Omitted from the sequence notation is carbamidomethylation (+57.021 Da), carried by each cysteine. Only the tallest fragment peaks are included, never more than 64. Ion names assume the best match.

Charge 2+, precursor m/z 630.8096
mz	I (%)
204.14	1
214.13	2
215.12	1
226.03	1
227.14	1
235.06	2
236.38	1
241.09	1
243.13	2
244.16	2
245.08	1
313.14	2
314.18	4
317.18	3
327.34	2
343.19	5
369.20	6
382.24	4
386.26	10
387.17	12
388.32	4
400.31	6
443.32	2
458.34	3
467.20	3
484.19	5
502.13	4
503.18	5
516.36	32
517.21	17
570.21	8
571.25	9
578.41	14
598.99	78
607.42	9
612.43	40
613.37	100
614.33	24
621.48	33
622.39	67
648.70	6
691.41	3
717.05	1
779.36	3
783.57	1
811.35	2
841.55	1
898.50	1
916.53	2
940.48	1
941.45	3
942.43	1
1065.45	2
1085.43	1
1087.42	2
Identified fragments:
578.41  y4
691.41  y5 +L
313.14  b2 +(fo)-QR
570.21  b4 +QE
941.45  b7-NH3
621.48  precursor-H2O²⁺
942.43  b7-NH3 isotope
First choice: (fo)-QRQELQM(ox)QR
Probability: 0.40
Other candidates: something else, 0.60

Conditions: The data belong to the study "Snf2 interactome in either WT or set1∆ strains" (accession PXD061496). This sample is of Saccharomyces cerevisiae origin. Sample details: material: Snf2-GFP affinity purification; extract: GFP nanobody pull-down, in-gel trypsin digest. Digested with trypsin. The instrument in this experiment was Orbitrap Fusion. Low-resolution MS/MS; allow 0.5 m/z on fragment masses.